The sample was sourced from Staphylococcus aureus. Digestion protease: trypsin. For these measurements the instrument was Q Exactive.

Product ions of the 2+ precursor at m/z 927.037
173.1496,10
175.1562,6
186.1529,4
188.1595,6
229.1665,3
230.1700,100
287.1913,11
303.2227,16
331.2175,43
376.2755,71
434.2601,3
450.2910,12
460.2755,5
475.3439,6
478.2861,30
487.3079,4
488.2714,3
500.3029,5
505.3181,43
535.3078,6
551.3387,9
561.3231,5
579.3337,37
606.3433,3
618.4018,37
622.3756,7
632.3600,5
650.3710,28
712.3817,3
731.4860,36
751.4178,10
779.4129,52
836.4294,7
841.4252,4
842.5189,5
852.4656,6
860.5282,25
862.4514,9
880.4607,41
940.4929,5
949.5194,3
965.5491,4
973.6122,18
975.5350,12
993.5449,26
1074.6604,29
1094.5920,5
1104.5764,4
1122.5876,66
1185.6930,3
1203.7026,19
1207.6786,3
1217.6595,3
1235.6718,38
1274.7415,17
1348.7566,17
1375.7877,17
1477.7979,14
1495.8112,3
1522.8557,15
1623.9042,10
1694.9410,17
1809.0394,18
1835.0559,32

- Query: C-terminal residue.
  The residue is lysine (K).

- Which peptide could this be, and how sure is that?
  (tmt)-TFTAETLELLEK(tmt) 99%

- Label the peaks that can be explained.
  376.2755 = y1 +K(tmt) | 505.3181 = y2 +E | 618.4018 = y3 +L | 731.4860 = y4 +L | 860.5282 = y5 +E | 973.6122 = y6 +L | 487.3079 = y6 2+ | 1074.6604 = y7 +T | 1203.7026 = y8 +E | 1274.7415 = y9 +A | 1375.7877 = y10 +T | 1522.8557 = y11 +F | 331.2175 = b1 +(tmt)-T | 478.2861 = b2 +F | 579.3337 = b3 +T | 650.3710 = b4 +A | 779.4129 = b5 +E | 880.4607 = b6 +T | 993.5449 = b7 +L | 1122.5876 = b8 +E | 1235.6718 = b9 +L | 1348.7566 = b10 +L | 1477.7979 = b11 +E | 842.5189 = y5-H2O | 1185.6930 = y8-H2O | 460.2755 = b2-H2O | 561.3231 = b3-H2O | 632.3600 = b4-H2O | 862.4514 = b6-H2O | 975.5350 = b7-H2O | 1104.5764 = b8-H2O | 1217.6595 = b9-H2O | 303.2227 = a1 | 450.2910 = a2 | 551.3387 = a3 | 622.3756 = a4 | 751.4178 = a5 | 852.4656 = a6 | 965.5491 = a7 | 1094.5920 = a8 | 1207.6786 = a9 | 230.1700 = whole tag

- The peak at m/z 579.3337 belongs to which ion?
  The ion b3 gives the peak at m/z 579.3337; it corresponds to the first 3 residues (TFT), charge 1+.

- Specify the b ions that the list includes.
  b1, b2, b3, b4, b5, b6, b7, b8, b9, b10 and b11.

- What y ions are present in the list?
  y1, y2, y3, y4, y5, y6, y7, y8, y9, y10 and y11.